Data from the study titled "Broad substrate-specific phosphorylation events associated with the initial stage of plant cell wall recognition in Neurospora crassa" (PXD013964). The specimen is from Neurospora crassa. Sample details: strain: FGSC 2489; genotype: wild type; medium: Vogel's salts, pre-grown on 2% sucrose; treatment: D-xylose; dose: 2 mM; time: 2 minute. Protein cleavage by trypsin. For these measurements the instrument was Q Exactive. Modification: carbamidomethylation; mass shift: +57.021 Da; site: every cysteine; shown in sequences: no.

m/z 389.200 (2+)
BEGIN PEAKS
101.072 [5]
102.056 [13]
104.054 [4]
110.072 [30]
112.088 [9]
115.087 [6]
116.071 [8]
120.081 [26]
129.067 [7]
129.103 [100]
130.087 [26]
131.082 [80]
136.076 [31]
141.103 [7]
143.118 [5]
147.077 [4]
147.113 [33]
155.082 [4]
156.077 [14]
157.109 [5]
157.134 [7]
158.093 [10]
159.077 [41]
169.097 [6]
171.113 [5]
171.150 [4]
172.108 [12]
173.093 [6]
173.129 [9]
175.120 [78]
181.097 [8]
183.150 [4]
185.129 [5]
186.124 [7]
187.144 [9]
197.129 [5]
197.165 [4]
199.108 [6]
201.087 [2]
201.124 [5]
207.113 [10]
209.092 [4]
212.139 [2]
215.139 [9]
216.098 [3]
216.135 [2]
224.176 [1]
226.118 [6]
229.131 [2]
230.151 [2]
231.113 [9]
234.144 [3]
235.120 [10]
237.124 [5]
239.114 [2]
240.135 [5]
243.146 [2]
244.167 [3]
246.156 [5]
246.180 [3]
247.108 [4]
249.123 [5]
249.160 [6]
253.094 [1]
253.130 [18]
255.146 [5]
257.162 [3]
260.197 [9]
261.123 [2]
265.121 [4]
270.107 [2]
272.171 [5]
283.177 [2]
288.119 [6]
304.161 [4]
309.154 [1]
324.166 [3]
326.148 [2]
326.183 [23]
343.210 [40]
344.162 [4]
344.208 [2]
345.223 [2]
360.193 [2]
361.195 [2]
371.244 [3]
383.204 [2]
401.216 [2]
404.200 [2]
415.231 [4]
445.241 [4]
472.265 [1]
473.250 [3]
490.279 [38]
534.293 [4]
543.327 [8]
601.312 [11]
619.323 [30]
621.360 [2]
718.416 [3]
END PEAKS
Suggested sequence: SAEFPAR
Assignment confidence: confident, 99%
PTMs: none
Elemental formula: C34H52N10O11
Explained intensity: 42%
Cleavages seen: 5 of 6
Protein: Acetyl-CoA carboxylase (NCU08535, Q7SBL5)
Precursor neutral mass: 776.385 Da
Peak assignments:
131.082,a2
175.120,y1
159.077,b2
343.210,y3
490.279,y4
619.323,y5
120.081,Imm-F
326.183,y3-NH3
102.056,Imm-E
601.312,y5-H2O
158.093,y1-NH3
112.088,Imm-R-NH3
288.119,b3
246.156,y2
157.109,y1-H2O
473.250,y4-NH3
229.131,y2-NH3
270.107,b3-H2O
472.265,y4-H2O